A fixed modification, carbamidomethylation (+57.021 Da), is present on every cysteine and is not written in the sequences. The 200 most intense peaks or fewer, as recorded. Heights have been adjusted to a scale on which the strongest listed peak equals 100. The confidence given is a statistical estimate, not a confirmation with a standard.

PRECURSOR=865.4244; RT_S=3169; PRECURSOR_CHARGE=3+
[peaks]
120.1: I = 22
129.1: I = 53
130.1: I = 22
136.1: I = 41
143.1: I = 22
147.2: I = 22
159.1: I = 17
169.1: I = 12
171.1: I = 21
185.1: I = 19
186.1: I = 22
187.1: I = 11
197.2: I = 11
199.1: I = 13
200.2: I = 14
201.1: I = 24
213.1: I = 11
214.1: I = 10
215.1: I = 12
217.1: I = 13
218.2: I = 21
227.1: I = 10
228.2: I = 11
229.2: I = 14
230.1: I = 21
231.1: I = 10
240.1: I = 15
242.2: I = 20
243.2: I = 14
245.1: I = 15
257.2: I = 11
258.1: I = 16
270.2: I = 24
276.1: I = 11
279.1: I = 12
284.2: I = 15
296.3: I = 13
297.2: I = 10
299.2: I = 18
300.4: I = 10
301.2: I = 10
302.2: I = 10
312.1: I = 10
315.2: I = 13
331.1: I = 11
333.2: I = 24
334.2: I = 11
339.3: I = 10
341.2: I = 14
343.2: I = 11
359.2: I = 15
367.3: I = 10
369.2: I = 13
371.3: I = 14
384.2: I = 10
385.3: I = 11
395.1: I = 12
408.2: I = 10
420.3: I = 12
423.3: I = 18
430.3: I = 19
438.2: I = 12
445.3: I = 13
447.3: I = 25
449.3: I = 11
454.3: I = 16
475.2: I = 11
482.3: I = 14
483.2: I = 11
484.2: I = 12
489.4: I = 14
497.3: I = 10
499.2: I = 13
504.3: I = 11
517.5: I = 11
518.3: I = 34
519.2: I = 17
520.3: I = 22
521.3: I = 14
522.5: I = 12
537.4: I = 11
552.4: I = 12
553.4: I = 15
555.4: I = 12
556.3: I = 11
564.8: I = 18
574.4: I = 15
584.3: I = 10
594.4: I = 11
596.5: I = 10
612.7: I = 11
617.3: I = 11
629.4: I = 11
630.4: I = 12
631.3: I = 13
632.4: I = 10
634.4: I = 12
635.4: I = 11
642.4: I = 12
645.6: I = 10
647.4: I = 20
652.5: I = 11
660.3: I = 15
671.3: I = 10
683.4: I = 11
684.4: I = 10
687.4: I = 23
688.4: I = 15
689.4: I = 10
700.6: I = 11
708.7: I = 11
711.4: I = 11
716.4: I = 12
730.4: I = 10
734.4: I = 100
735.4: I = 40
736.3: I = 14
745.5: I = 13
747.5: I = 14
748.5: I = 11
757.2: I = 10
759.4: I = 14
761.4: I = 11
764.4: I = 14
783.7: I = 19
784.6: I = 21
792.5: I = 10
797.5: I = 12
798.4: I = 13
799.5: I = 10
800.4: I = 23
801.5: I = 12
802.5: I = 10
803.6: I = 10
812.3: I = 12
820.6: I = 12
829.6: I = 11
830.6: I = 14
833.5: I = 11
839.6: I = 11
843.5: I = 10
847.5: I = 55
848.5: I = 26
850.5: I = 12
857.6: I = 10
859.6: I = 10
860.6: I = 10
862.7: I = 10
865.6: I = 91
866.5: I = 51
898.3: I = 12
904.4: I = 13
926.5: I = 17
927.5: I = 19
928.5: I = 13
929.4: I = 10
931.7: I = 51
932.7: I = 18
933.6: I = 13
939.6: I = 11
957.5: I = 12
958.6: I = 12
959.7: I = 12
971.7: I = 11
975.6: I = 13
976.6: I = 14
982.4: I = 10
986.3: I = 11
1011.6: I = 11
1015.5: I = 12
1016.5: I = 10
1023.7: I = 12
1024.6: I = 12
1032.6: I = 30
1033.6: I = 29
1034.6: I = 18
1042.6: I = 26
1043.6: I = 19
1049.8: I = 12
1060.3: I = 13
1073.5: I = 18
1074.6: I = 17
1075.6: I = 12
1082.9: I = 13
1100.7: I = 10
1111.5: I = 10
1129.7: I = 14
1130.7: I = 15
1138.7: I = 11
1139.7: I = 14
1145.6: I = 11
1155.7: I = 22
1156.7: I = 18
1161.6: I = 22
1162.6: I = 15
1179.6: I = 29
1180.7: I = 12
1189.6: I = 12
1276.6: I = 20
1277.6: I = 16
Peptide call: STQQELLKNIYDEGQISEANDAK (prob. 99%)
Modifications: none
Theoretical neutral mass: 2593.2508 Da
Error: +0.2 ppm
Explained intensity: 26%
Bonds covered: 19 of 22
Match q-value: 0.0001
Protein match: ATP synthase subunit alpha (A0A913X1G2)
Protein positions: 519-541
Protein's organism: Exaiptasia diaphana
Peak labels:
129.1 y1-H2O
136.1 imm. Y
147.2 y1
171.1 b2-H2O
218.2 y2
299.2 b3-H2O
333.2 y3
445.3 b4
447.3 y4
518.3 y5
574.4 b5
647.4 y6
687.4 b6
734.4 y7
735.4 y7 iso1
800.4 b7
801.5 b7 iso1
847.5 y8
848.5 y8 iso1
975.6 y9
1024.6 b9-H2O
1032.6 y10
1042.6 b9
1043.6 b9 iso1
1139.7 y20 2+
1155.7 b10
1156.7 b10 iso1
1161.6 y11
1162.6 y11 iso1
1276.6 y12
1277.6 y12 iso1

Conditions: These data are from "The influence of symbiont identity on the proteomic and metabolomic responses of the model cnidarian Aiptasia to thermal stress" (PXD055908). The sample analysed here came from Exaiptasia diaphana. Experimental condition: material: host tissue fraction (symbionts removed). The digesting enzyme was trypsin. Fragment spectra were generated by HCD and measured on Orbitrap Fusion Lumos. Fragment m/z values are accurate only to about 0.5.